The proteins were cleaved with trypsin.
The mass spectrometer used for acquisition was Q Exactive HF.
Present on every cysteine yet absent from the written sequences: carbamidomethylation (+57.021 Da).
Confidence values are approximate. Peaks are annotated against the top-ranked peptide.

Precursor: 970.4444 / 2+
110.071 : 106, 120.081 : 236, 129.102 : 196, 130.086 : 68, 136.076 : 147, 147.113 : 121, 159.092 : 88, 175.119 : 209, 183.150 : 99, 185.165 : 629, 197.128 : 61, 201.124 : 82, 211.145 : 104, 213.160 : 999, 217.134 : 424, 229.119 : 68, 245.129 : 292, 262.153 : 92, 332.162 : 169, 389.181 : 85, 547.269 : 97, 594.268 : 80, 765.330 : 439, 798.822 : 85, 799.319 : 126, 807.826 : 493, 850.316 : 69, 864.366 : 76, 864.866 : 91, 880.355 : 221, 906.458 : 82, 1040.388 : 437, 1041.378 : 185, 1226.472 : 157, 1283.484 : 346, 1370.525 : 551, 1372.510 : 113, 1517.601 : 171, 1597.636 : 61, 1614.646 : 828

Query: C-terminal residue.
R = arginine.

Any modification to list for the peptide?
The answer is no.

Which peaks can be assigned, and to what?
* 213.160 = b2
* 1614.646 = y14
* 185.165 = a2
* 1370.525 = y12
* 807.826 = y14(2+)
* 765.330 = y7
* 1040.388 = y9
* 1283.484 = y11
* 245.129 = y2-17
* 120.081 = imm. F
* 880.355 = y8
* 175.119 = y1
* 1517.601 = y13
* 332.162 = PFS internal
* 1226.472 = y10
* 799.319 = y14-17(2+)
* 211.145 = IP internal
* 183.150 = IP-28 internal
* 262.153 = y2
* 864.866 = y15(2+) M+1
* 159.092 = imm. W
* 389.181 = PFSG internal
* 798.822 = y14-18(2+)
* 594.268 = y5
* 864.366 = y15(2+)
* 1597.636 = y14-17

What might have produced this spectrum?
VIIPFSGWCDGNSNMSR [99%]

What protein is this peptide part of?
Plakophilin-1 (PKP1, Q13835), residues 379 to 395.